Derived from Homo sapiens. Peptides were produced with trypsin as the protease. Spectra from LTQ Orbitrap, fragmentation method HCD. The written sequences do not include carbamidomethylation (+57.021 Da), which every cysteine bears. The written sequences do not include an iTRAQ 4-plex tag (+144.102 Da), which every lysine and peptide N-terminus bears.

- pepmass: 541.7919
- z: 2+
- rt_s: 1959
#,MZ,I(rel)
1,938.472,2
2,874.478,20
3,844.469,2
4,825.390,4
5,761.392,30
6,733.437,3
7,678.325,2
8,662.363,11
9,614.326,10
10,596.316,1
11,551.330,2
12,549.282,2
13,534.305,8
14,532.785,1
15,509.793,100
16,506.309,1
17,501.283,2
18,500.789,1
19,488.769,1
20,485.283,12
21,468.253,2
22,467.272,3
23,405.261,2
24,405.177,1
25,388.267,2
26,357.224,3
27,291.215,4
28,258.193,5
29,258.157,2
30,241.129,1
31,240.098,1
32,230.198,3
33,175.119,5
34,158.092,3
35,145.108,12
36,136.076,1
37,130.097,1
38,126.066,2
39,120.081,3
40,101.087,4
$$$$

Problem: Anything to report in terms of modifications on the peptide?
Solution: Yes, the peptide is modified: oxidation on M6.

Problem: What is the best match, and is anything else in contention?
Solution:
1. LFEQVM[+15.9949]R - 99%

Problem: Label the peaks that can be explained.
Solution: 509.793 -> prec-CH4SO²⁺ | 761.392 -> y6-CH4SO | 145.108 -> tag ion | 485.283 -> y4-CH4SO | 662.363 -> b4 | 614.326 -> y5-CH4SO | 534.305 -> b3 | 258.193 -> b1 | 175.119 -> y1 | 825.390 -> y6 | 158.092 -> y1-NH3 | 120.081 -> immonium F | 230.198 -> a1 | 357.224 -> y3-CH4SO | 549.282 -> y4 | 405.261 -> b2 | 678.325 -> y5 | 258.157 -> y2-CH4SO | 844.469 -> b6-CH4SO | 506.309 -> a3 | 532.785 -> prec-H2O²⁺

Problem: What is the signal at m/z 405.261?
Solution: The peak at m/z 405.261 comes from b2, that is, the first 2 residues (LF), charge 1+.

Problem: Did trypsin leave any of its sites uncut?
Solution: There are none.

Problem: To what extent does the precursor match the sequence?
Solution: Calc. m/z 541.7929, error -1.8 ppm.

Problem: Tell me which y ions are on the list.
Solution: y1, y4, y5 and y6.